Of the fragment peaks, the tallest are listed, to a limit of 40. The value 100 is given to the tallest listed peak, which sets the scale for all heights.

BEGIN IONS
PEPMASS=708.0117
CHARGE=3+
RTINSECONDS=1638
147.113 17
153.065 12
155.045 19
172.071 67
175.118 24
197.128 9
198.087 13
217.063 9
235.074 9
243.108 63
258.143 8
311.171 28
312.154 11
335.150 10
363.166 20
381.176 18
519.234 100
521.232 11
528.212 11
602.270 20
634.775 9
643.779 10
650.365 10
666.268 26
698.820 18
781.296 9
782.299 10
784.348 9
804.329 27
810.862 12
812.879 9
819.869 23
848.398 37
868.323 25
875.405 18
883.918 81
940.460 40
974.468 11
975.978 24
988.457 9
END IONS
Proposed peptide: GNALAALDRNDEARESYEK, fairly high, 90%
Molecular formula: C87H140N28O34; Bond coverage: 7 of 18; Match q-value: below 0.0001; Protein: TPR-like protein (PTTT1_LOCUS27119, A0A8J9SXT9); Location: 46-64; Taxon: Phaeodactylum tricornutum; Precursor neutral mass: 2121.013 Da; Residues whose order the peaks leave open: G1-N2, L7-D8, R9-E18
Peak assignments: y15(2+) at 883.918, b2 at 172.071, b3 at 243.108, y16(2+) at 940.460, y14(2+) at 848.398, y17(2+) at 975.978, b2-NH3 at 155.045, y11(2+) at 698.820, y15-NH3(2+) at 875.405, y1 at 147.113, y13(2+) at 812.879, b18(2+) at 988.457, y2-H2O at 258.143

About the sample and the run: Species sampled: Phaeodactylum tricornutum. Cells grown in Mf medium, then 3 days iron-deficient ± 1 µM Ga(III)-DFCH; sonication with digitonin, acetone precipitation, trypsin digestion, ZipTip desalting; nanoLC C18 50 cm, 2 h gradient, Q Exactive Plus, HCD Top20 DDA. Experimental condition: material: cells. Proteolytic enzyme: trypsin. Mass spectrometer used: Q Exactive Plus.